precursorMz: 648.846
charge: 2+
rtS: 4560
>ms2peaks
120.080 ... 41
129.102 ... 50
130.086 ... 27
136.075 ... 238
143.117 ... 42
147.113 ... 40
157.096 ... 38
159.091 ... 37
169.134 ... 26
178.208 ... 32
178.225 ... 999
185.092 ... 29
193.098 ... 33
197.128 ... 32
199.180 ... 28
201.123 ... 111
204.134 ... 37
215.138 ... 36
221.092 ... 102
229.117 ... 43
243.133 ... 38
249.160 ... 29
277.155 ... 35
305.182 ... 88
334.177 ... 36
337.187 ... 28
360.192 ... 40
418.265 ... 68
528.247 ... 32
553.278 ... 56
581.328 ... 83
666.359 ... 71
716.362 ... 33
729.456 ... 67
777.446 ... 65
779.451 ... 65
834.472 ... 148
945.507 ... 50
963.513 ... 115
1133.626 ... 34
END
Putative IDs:
1. YGIEGPVYLTGK - near certain, 99%
Chemical formula: C61H93N13O18 | Order not shown by the fragments: P6-V7
Assignments:
147.113	y1+
204.134	y2+
305.182	y3+
418.265	y4+
581.328	y5+
777.446	y7+
834.472	y8+
963.513	y9+
1133.626	y11+
221.092	b2+
334.177	b3+
716.362	b7+
129.102	y1-H2O+
130.086	y1-NH3+
945.507	y9-H2O+
193.098	a2+
360.192	int(PVY)
136.075	immonium Y

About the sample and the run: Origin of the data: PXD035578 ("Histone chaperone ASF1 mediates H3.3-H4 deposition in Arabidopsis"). The sample comes from Arabidopsis thaliana. Cleaved with trypsin. Fragmentation type: HCD.